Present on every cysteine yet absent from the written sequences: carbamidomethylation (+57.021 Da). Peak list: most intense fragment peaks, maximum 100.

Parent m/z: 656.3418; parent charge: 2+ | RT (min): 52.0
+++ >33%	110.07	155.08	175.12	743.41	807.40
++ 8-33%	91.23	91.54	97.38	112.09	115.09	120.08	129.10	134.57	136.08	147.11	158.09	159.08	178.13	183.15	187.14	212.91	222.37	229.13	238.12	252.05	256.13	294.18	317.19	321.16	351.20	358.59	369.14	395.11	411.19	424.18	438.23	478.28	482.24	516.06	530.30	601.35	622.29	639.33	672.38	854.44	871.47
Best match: PGTGQQAAAAAAAAR [very strong]
Modifications: none
Calculated mass: 1310.6691 Da
Matched intensity: 46%
Species: Chlamydomonas reinhardtii
Fragment matches:
175.12 y1
317.19 y3
530.30 y6
601.35 y7
672.38 y8
743.41 y9
871.47 y10
155.08 b2
256.13 b3
158.09 y1-17
229.13 y2-17
854.44 y10-17
238.12 b3-18
424.18 b5-17
622.29 b7-18
159.08 int GT
112.09 immonium R-17

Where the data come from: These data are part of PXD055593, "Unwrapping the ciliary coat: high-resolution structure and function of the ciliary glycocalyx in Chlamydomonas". Taxonomy: Chlamydomonas reinhardtii. Conditions of this sample: strain: M32; genotype: wild type; material: isolated cilia. The enzyme used for digestion was trypsin. Run on Q Exactive HF, fragmented with HCD.